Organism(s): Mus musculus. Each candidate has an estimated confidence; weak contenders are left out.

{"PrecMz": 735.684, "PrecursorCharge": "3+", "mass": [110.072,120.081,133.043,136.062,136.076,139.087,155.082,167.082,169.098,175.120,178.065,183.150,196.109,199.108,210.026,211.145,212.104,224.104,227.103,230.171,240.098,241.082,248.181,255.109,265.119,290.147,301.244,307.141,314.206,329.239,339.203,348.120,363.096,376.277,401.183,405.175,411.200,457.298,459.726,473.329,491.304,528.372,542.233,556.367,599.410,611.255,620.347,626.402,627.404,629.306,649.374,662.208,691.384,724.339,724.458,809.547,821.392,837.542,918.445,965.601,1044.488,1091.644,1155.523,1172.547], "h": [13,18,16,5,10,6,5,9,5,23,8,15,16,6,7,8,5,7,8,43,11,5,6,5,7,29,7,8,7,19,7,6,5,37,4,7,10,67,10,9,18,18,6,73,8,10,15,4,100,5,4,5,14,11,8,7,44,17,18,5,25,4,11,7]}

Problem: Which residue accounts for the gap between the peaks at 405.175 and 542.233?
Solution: The step is 137.058; histidine (H) has residue mass 137.059 and matches it.

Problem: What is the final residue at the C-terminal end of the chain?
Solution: Arginine [R].

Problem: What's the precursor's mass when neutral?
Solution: With 1.00728 as the proton mass, (m/z − 1.00728) × 3 = 2204.030 Da.

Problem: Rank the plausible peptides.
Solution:
1. [TMT6plex]-VQVAPLQGS[Phospho]PPLS[Phospho]HDDR (99%)

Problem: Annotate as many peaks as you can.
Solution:
110.072 → imm. H
169.098 → int. AP
175.120 → y1
183.150 → int. PL-CO
211.145 → int. PL
230.171 → cleaved tag
290.147 → y2
301.244 → a1
329.239 → b1
339.203 → int. PLQ
405.175 → y3
411.200 → y7-H3PO4²⁺
457.298 → b2
459.726 → y8-H3PO4²⁺
528.372 → a3
542.233 → y4
556.367 → b3
599.410 → a4
611.255 → y5-H3PO4
627.404 → b4
724.339 → y6-H3PO4
724.458 → b5
809.547 → a6
821.392 → y7-H3PO4
837.542 → b6
918.445 → y8-H3PO4
965.601 → b7
1091.644 → b9-H3PO4

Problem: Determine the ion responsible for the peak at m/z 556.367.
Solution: Ion b3 is the peak at m/z 556.367: the first 3 residues (VQV), charge 1+.